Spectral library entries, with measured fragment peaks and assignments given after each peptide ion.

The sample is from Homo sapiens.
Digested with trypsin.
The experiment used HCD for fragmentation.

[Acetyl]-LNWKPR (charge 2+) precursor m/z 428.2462
110.071 (6)
120.081 (4)
128.107 (27) a1
129.102 (12)
130.065 (2)
130.086 (4)
132.080 (1)
136.075 (3)
143.117 (2)
147.112 (6)
149.045 (5)
155.118 (1)
156.102 (13) b1
157.133 (1)
159.091 (24) W immonium
167.055 (10)
175.119 (17) y1
185.128 (3)
201.123 (3)
208.953 (25)
225.042 (3)
228.134 (2)
234.122 (2)
246.181 (2)
251.149 (6)
255.145 (6) y2-NH3
260.196 (3)
270.143 (8) b2
272.171 (43) y2
273.134 (9) NW-CO internal
284.101 (2)
293.676 (10) y4(2+)
298.155 (4)
298.668 (2)
301.128 (3) NW internal
315.181 (2) WK internal
318.922 (5)
319.672 (2)
328.187 (8)
333.184 (3)
341.017 (8)
342.184 (8) y5-NH3(2+)
342.996 (4)
350.697 (17) y5(2+)
359.028 (100)
367.175 (1)
400.266 (34) y3
407.236 (1)
410.724 (3)
419.240 (5) p-H2O(2+)
419.731 (5) p-NH3(2+)
430.237 (1)
447.255 (3)
469.288 (2)
560.338 (3)
586.263 (2)
586.345 (41) y4
596.327 (2)
652.376 (3)
672.402 (3)
683.361 (18) y5-NH3
700.388 (45) y5
711.356 (3)
743.442 (8)
Estimated confidence: 99%

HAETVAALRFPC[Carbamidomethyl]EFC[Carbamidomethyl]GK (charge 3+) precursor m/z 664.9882
101.072 (9)
104.053 (8)
110.072 (100) H immonium
120.082 (41) F immonium
129.103 (28) y1-H2O
130.086 (7) y1-NH3
133.044 (10) C(cam) immonium
133.128 (12)
136.076 (18)
137.117 (54)
147.114 (13) y1
157.133 (8)
159.092 (6)
173.128 (8)
181.110 (24) a2
185.092 (6)
185.129 (9)
185.165 (10)
199.107 (8)
201.123 (7)
204.135 (19) y2
208.155 (8)
209.104 (50) b2
213.088 (12)
227.103 (9)
298.139 (6)
320.136 (11) b3-H2O
360.156 (12)
364.166 (10) y3
511.292 (22)
561.291 (21)
612.651 (13)
655.855 (7)
656.359 (9)
658.988 (8) p-H2O(3+)
659.314 (14) p-NH3(3+)
663.352 (25)
671.370 (7)
681.395 (19)
728.355 (9) y12(2+)
736.359 (7)
741.867 (11) b13(2+)
742.358 (7)
762.426 (10)
778.374 (7)
803.392 (7)
805.404 (6)
810.418 (6)
828.432 (13)
828.907 (10)
892.931 (30) y15(2+)
893.432 (40) y15(2+) 13C
897.354 (7) y7
909.486 (14)
915.492 (19)
928.448 (29) y16(2+)
966.505 (13)
967.484 (8)
1016.512 (7)
1024.507 (8)
1073.571 (16)
1074.542 (7)
1121.570 (39)
1192.598 (11)
Estimated confidence: 99%

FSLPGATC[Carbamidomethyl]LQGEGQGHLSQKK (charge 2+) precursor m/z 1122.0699
101.072 (5) Q immonium
120.082 (8) F immonium
133.044 (9) C(cam) immonium
136.077 (6)
183.151 (5)
226.120 (4) PGA internal
235.109 (5) b2
238.161 (10)
327.169 (5) PGAT internal
330.183 (4) b3-H2O
458.242 (4)
464.258 (32)
490.300 (14) y4
573.300 (5) b6
592.315 (7)
600.284 (5) PGATC[Carbamidomethyl]L internal
603.387 (6) y5
643.646 (5)
643.980 (4)
665.830 (9)
706.360 (11)
728.344 (5)
740.446 (5) y6
770.908 (5)
771.399 (6)
777.398 (19)
797.461 (6) y7
835.920 (4) y15(2+)
875.420 (6)
875.927 (7)
892.423 (11)
929.502 (5)
939.473 (10) y18-H2O(2+)
948.478 (78) y18(2+)
948.978 (100) y18(2+) 13C
964.966 (11)
982.542 (11) y9
1005.021 (13) y19(2+)
1022.496 (5)
1030.488 (9)
1039.501 (5)
1058.016 (4)
1058.545 (7)
1080.018 (8)
1113.085 (7)
1113.591 (16)
1144.548 (6)
1168.617 (17) y11
1199.535 (5)
1223.996 (6)
1279.661 (7) y12-NH3
1296.692 (8)
1297.672 (7)
1304.011 (7)
1330.671 (10)
1409.750 (5) y13
1441.542 (7)
1488.589 (5)
1569.787 (6) y14
1570.761 (5)
1603.626 (5)
1670.839 (6) y15
1895.964 (8) y18
1897.930 (5)
Estimated confidence: 99%